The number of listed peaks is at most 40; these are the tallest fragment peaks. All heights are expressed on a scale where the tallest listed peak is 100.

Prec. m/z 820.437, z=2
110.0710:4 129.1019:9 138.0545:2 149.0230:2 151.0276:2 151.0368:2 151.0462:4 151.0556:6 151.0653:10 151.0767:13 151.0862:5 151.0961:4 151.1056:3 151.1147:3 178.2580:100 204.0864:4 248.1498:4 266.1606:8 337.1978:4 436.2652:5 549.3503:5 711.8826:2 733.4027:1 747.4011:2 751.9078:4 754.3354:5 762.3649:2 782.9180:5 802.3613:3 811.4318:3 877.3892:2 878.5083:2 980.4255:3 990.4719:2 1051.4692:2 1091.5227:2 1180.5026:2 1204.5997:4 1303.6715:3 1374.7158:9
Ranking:
1) HKAVLTIDEKGTEAAG | almost certain, 99%
Monoisotopic mass: 1638.8577 Da; Bonds covered: 11 of 15; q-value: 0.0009; Source protein: Alpha-1-antitrypsin (SERPINA1, P01009); Residues: 358-373; Residues whose order the peaks leave open: E9-E13
Peak labels:
110.0710 4 immonium H
129.1019 9 unknown
138.0545 2 unknown
149.0230 2 unknown
151.0276 2 unknown
151.0368 2 unknown
151.0462 4 unknown
151.0556 6 unknown
151.0653 10 unknown
151.0767 13 unknown
151.0862 5 unknown
151.0961 4 unknown
151.1056 3 unknown
151.1147 3 unknown
178.2580 100 unknown
204.0864 4 unknown
248.1498 4 b(2)-H2O
266.1606 8 b(2)
337.1978 4 b(3)
436.2652 5 b(4)
549.3503 5 b(5)
711.8826 2 b(13)++
733.4027 1 unknown
747.4011 2 b(14)++
751.9078 4 y(15)++
754.3354 5 unknown
762.3649 2 y(8)
782.9180 5 b(15)++
802.3613 3 unknown
811.4318 3 parent-H2O++
877.3892 2 y(9)
878.5083 2 b(8)
980.4255 3 unknown
990.4719 2 y(10)
1051.4692 2 unknown
1091.5227 2 y(11)
1180.5026 2 unknown
1204.5997 4 y(12)
1303.6715 3 y(13)
1374.7158 9 y(14)
Probably co-isolated: PPAENSSAPEAEQGGAE [z=2] - b(8) (754.34) | b(10) (980.43) | b(11) (1051.47) | b(12) (1180.50)

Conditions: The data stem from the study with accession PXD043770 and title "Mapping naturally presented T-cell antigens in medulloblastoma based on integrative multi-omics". The sample originates from Homo sapiens. The sample: material: brain tumor tissue; clinical group: medulloblastoma; extract: HLA class II immunoprecipitation (Tü39 and L243). Prep note: protease digestion skipped. Instrument = Orbitrap Fusion Lumos; fragmentation = HCD.